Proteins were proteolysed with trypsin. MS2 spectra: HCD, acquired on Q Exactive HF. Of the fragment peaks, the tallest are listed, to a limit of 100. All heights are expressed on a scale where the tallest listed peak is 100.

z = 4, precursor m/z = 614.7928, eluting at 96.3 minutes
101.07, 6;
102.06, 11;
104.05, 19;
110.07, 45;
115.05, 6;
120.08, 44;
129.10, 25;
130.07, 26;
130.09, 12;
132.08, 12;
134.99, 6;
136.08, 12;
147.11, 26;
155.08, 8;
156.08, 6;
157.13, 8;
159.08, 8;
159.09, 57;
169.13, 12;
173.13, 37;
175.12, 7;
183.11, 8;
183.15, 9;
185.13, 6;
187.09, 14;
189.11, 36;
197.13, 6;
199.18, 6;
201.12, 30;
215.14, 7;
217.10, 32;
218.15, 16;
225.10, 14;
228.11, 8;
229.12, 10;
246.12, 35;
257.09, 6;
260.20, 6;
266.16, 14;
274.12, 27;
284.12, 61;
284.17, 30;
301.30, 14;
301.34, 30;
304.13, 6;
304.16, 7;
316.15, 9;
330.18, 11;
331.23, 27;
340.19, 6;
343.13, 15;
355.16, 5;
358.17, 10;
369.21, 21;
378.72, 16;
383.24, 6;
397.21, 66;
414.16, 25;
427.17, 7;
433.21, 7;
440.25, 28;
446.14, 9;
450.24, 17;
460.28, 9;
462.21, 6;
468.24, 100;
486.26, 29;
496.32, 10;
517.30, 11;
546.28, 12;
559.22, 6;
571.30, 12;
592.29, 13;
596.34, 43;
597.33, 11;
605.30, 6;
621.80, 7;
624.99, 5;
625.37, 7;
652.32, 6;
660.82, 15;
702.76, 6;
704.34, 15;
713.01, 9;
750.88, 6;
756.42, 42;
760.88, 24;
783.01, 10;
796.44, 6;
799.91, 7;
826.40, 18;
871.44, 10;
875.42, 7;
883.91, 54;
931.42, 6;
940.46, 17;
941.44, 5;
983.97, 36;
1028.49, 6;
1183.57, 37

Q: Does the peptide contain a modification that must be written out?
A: Nope.

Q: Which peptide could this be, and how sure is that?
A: ICSWSLDMLSHPQDSMELVHK (99%)

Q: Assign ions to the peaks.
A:
  147.11 y1
  284.17 y2
  383.24 y3
  496.32 y4
  625.37 y5
  1183.57 y10
  592.29 y10 2+
  660.82 y11 2+
  704.34 y12 2+
  760.88 y13 2+
  826.40 y14 2+
  883.91 y15 2+
  940.46 y16 2+
  983.97 y17 2+
  217.10 b2
  304.13 b3
  129.10 y1-H2O
  130.09 y1-NH3
  266.16 y2-H2O
  941.44 y8-NH3
  189.11 a2
  316.15 int. SLD
  101.07 Q immonium
  102.06 E immonium
  104.05 M immonium
  110.07 H immonium
  159.09 W immonium

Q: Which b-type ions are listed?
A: b2 and b3.

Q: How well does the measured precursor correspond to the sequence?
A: Error +3.5 ppm vs. calculated m/z 614.7906.